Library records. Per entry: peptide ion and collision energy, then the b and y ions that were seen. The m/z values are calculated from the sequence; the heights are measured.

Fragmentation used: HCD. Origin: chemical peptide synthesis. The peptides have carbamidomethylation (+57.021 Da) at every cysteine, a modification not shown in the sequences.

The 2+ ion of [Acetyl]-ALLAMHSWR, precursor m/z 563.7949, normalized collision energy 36
-----
	175.119 , 31 = y1
	227.139 , 75 = b2
	293.148 , 14 = y4++
	340.223 , 40 = b3
	358.668 , 10 = y5++
	361.198 , 8 = y2
	394.187 , 20 = y6++
	411.260 , 20 = b4
	448.230 , 30 = y3
	450.729 , 21 = y7++
	507.271 , 9 = y8++
	585.289 , 42 = y4
	716.330 , 47 = y5
	787.367 , 100 = y6
	900.451 , 38 = y7
	1013.535 , 2 = y8
-----

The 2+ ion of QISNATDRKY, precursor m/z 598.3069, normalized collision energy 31
-----
	182.081 , 10 = y1
	242.150 , 22 = b2
	310.176 , 4 = y2
	329.182 , 5 = b3
	377.198 , 1 = y6++
	434.220 , 4 = y7++
	443.225 , 1 = b4
	466.277 , 21 = y3
	477.736 , 22 = y8++
	507.770 , 8 = b9++
	514.262 , 2 = b5
	682.352 , 27 = y5
	753.389 , 20 = y6
	867.432 , 17 = y7
	886.438 , 2 = b8
	954.464 , 100 = y8
	1067.548 , 5 = y9
-----

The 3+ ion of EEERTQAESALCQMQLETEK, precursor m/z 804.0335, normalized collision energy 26
-----
	147.113 , 13 = y1
	276.155 , 10 = y2
	377.203 , 42 = y3
	487.215 , 13 = b8++
	506.246 , 39 = y4
	530.731 , 23 = b9++
	566.249 , 29 = b10++
	583.763 , 48 = y9++
	619.330 , 35 = y5
	622.791 , 19 = b11++
	640.305 , 23 = y10++
	645.284 , 6 = b5
	702.807 , 13 = b12++
	719.339 , 6 = y12++
	747.388 , 45 = y6
	766.836 , 16 = b13++
	773.342 , 13 = b6
	832.356 , 13 = b14++
	844.380 , 19 = b7
	878.429 , 68 = y7
	896.385 , 6 = b15++
	952.927 , 13 = b16++
	973.422 , 29 = b8
	1006.487 , 65 = y8
	1017.449 , 6 = b17++
	1060.454 , 13 = b9
	1131.491 , 81 = b10
	1132.494 , 35 = b19++
	1166.518 , 100 = y9
	1244.575 , 52 = b11
	1279.602 , 26 = y10
	1404.606 , 6 = b12
-----

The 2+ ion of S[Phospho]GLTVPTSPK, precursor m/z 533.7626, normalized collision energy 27
-----
	147.113 , 4 = y1
	225.027 , 3 = b2
	244.166 , 11 = y2
	331.198 , 4 = y3
	338.111 , 28 = b3
	432.245 , 1 = y4
	439.159 , 6 = b4
	529.298 , 83 = y5
	538.227 , 1 = b5
	628.366 , 23 = y6
	729.414 , 100 = y7
	842.498 , 2 = y8
	899.520 , 2 = y9
-----

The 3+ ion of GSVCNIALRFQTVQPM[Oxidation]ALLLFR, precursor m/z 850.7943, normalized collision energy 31
-----
	175.119 , 28 = y1
	244.129 , 5 = b3
	322.187 , 9 = y2
	435.271 , 9 = y3
	486.258 , 5 = b9++
	488.786 , 57 = y8++
	548.355 , 21 = y4
	631.287 , 10 = b6
	661.440 , 10 = y5
	674.346 , 5 = b12++
	732.477 , 28 = y6
	868.487 , 14 = y14++
	879.512 , 10 = y7
	960.548 , 40 = y16++
	971.509 , 19 = b9
	976.565 , 100 = y8
	1017.090 , 9 = y17++
	1074.112 , 17 = y18++
	1104.623 , 28 = y9
	1118.578 , 10 = b10
	1154.127 , 12 = y19++
	1203.661 , 7 = y20++
	1246.636 , 12 = b11
	1304.740 , 14 = y11
	1347.684 , 5 = b12
	1446.752 , 12 = b13
	1574.811 , 19 = b14
-----

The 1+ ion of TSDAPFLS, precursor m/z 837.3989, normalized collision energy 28
-----
	189.087 , 3 = b2
	219.134 , 6 = y2
	304.114 , 16 = b3
	366.202 , 4 = y3
	375.151 , 15 = b4
	463.255 , 100 = y4
	472.204 , 12 = b5
	534.292 , 9 = y5
	619.272 , 16 = b6
	649.319 , 2 = y6
	732.356 , 24 = b7
-----

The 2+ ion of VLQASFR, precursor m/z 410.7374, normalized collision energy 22
-----
	175.119 , 3 = y1
	213.160 , 30 = b2
	304.661 , 14 = y5++
	341.218 , 6 = b3
	361.203 , 11 = y6++
	409.219 , 10 = y3
	412.255 , 2 = b4
	480.257 , 37 = y4
	608.315 , 100 = y5
	721.399 , 13 = y6
-----

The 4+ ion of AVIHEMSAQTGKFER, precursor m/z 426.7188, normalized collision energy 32
-----
	171.113 , 13 = b2
	175.119 , 20 = y1
	290.166 , 3 = y4++
	304.162 , 7 = y2
	318.677 , 6 = y5++
	369.201 , 11 = y6++
	433.230 , 5 = y7++
	451.230 , 38 = y3
	468.749 , 9 = y8++
	474.226 , 100 = y12+++
	511.921 , 8 = y13+++
	512.265 , 30 = y9++
	544.944 , 2 = y14+++
	550.298 , 4 = b5
	563.271 , 1 = b11++
	577.785 , 21 = y10++
	579.325 , 13 = y4
	636.346 , 48 = y5
	642.306 , 33 = y11++
	710.836 , 17 = y12++
	737.394 , 58 = y6
	768.371 , 3 = b7
	865.453 , 17 = y7
	936.490 , 8 = y8
	1023.522 , 19 = y9
	1154.562 , 6 = y10
	1283.605 , 1 = y11
-----

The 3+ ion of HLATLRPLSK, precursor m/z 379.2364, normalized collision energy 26
-----
	147.113 , 35 = y1
	222.644 , 4 = y4++
	234.145 , 23 = y2
	251.150 , 100 = b2
	322.187 , 8 = b3
	346.714 , 26 = b6++
	357.237 , 3 = y6++
	395.240 , 14 = b7++
	407.761 , 17 = y7++
	423.235 , 9 = b4
	443.279 , 86 = y8++
	444.282 , 21 = y4
	451.782 , 57 = b8++
	495.298 , 71 = b9++
	499.821 , 58 = y9++
	536.319 , 3 = b5
	600.383 , 7 = y5
	692.420 , 3 = b6
	713.467 , 13 = y6
	814.515 , 21 = y7
	885.552 , 12 = y8
	902.557 , 1 = b8
-----

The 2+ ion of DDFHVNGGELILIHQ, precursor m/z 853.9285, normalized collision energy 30
-----
	147.076 , 13 = y1
	231.061 , 1 = b2
	284.135 , 100 = y2
	397.219 , 18 = y3
	486.196 , 1 = b9++
	510.303 , 18 = y4
	515.188 , 55 = b4
	542.738 , 6 = b10++
	599.280 , 7 = b11++
	614.257 , 29 = b5
	623.388 , 5 = y5
	655.822 , 3 = b12++
	665.367 , 15 = y12++
	728.300 , 10 = b6
	736.472 , 3 = y6
	738.902 , 11 = y13++
	780.894 , 6 = b14++
	785.321 , 3 = b7
	842.343 , 3 = b8
	922.536 , 3 = y8
	971.385 , 14 = b9
	979.557 , 8 = y9
	1084.469 , 21 = b10
	1093.600 , 23 = y10
	1192.668 , 14 = y11
	1197.553 , 23 = b11
	1310.638 , 23 = b12
	1329.727 , 1 = y12
	1423.722 , 14 = b13
-----

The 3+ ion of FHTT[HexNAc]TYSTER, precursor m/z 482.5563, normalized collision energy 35
-----
	175.119 , 15 = y1
	285.135 , 100 = b2
	304.162 , 2 = y2
	386.182 , 9 = b3
	405.209 , 2 = y3
	492.241 , 6 = y4
	530.743 , 2 = y7++
	655.305 , 8 = y5
	756.352 , 10 = y6
-----

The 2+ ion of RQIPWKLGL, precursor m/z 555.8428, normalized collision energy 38
-----
	132.102 , 8 = y1
	189.123 , 16 = y2
	248.156 , 2 = b4++
	285.167 , 11 = b2
	302.207 , 5 = y3
	398.251 , 59 = b3
	430.302 , 7 = y4
	461.785 , 29 = b7++
	490.295 , 10 = b8++
	495.304 , 6 = b4
	681.383 , 100 = b5
	713.434 , 4 = y6
	809.478 , 56 = b6
-----